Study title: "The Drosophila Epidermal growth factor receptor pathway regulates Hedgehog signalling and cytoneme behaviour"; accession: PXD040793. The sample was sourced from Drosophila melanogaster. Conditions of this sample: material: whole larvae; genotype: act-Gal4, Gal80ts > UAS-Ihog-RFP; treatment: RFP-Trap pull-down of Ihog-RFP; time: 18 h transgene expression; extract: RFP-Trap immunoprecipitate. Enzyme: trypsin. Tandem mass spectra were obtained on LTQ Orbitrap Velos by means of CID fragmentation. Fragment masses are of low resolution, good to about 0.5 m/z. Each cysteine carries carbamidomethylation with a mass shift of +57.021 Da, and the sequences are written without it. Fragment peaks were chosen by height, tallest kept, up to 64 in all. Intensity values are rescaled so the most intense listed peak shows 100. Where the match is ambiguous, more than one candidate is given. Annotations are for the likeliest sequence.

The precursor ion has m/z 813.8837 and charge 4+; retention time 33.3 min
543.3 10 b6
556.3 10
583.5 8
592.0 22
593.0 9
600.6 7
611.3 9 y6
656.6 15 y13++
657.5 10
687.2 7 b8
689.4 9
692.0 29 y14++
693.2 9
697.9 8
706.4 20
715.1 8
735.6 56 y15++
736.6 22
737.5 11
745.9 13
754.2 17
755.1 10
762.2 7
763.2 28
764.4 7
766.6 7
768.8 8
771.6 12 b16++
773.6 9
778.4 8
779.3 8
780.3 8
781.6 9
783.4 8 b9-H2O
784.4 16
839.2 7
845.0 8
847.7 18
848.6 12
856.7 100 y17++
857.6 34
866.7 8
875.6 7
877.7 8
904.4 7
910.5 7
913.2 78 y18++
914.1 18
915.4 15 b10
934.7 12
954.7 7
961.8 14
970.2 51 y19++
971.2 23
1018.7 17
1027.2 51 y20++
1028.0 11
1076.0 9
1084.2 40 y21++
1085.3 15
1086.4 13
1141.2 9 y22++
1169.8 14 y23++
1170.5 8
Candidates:
  RAGGSNGSNNGNNNNLNQSAEAGSIENPGKPGR, probability 0.99
Mods: none | Elemental formula: C126H206N50O52 | Monoisotopic mass: 3251.5012 Da | Mass error: +1.4 ppm | Bonds covered: 13 of 32 | Protein: Interference hedgehog (ihog, Q9VM64) | Precursor neutral mass: 3251.506 Da | Peptide ends: one end was not made by the enzyme | Residues the ladder does not order: R1-N6, G7-S8, N17-Q18, E21-N27, P28-R33